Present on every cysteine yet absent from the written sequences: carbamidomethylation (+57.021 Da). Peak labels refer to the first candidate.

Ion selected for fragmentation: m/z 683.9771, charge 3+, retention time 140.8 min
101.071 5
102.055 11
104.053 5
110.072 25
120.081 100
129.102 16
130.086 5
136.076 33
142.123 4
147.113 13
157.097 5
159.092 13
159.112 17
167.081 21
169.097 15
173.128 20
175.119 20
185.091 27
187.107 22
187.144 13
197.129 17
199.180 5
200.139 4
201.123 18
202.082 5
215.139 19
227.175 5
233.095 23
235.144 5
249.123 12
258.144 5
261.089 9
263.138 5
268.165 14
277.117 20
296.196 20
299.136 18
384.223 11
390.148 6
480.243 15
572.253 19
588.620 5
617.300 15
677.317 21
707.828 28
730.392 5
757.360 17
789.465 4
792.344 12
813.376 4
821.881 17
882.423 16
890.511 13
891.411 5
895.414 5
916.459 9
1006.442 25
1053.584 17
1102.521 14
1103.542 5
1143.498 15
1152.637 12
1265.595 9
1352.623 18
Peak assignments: 175.12 y1; 677.32 y5; 792.34 y6; 891.41 y7; 1006.44 y8; 1143.50 y9; 572.25 y9^2; 707.83 y12^2; 757.36 y13^2; 821.88 y14^2; 895.41 y15^2; 261.09 b2; 813.38 y14-17^2; 390.15 b3-18; 102.06 a1; 233.10 a2; 173.13 internal-VT-28; 201.12 internal-VT; 249.12 internal-FE-28; 258.14 internal-VTG; 277.12 internal-FE; 101.07 imm. Q; 104.05 imm. M; 110.07 imm. H; 120.08 imm. F; 159.09 imm. W
Candidate: EMFEVTGLHDVDQGWMR (very high, 99%)
Mods: none
Elemental formula: C89H132N24O28S2
Mass error: +0.5 ppm
Intensity explained: 49%
Bond coverage: 10 of 16
Protein's organism: Homo sapiens
Precursor neutral mass: 2048.909 Da
Stretches of unproven order: E1-M2, T6-L8, Q13-M16

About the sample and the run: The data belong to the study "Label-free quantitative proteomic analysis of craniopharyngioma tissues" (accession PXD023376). Material from Homo sapiens was analysed. Sample conditions: material: tumor tissue; clinical group: adamantinomatous craniopharyngioma. Protein cleavage by trypsin. Recorded with HCD fragmentation (instrument: Q Exactive Plus).